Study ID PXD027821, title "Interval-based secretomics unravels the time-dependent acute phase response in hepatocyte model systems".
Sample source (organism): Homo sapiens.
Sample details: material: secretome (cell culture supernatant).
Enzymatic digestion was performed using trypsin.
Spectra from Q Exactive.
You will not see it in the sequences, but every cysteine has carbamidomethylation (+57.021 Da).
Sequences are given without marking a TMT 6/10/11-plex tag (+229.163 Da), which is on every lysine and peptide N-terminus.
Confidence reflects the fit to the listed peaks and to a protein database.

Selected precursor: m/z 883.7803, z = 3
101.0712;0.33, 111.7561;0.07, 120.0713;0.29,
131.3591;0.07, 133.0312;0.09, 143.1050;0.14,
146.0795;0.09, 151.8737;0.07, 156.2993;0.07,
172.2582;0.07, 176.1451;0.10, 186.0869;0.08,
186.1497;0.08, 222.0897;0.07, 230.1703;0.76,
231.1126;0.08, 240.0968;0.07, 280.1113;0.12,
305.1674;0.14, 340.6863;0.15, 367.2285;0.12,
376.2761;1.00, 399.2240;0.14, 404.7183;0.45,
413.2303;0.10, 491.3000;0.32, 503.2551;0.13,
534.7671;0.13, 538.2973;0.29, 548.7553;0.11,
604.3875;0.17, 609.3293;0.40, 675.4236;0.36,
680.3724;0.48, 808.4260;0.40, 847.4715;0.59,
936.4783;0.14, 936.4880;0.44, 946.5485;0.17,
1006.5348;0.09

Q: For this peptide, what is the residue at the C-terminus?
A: Lysine [K].

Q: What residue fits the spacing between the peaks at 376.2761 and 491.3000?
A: Spacing 115.0239 -> aspartate (D), residue mass 115.0269.

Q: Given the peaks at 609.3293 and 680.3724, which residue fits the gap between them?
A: Observed 71.0431, residue mass 71.0371, matched to alanine (A).

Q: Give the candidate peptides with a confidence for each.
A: HGNAAQQCFGQQFVGDALDK (0.99)

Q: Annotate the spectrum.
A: 101.0712 [Imm-Q] | 186.0869 [int. NA] | 230.1703 [cleaved tag] | 305.1674 [b(4)^2] | 340.6863 [b(5)^2] | 367.2285 [b(1)] | 376.2761 [y(1)] | 404.7183 [b(6)^2] | 491.3000 [y(2)] | 538.2973 [b(3)] | 548.7553 [b(8)^2] | 604.3875 [y(3)] | 609.3293 [b(4)] | 675.4236 [y(4)] | 680.3724 [b(5)] | 808.4260 [b(6)] | 847.4715 [y(6)] | 936.4880 [b(7)] | 946.5485 [y(7)]

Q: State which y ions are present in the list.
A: y1, y2, y3, y4, y6 and y7.

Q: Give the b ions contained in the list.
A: b1, b3, b4, b5, b6, b7 and b8.

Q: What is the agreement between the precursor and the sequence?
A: Against the calculated m/z of 883.7796, the error is +0.7 ppm.

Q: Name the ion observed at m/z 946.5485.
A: m/z 946.5485 = y(7); the last 7 residues (VGDALDK), charge 1+.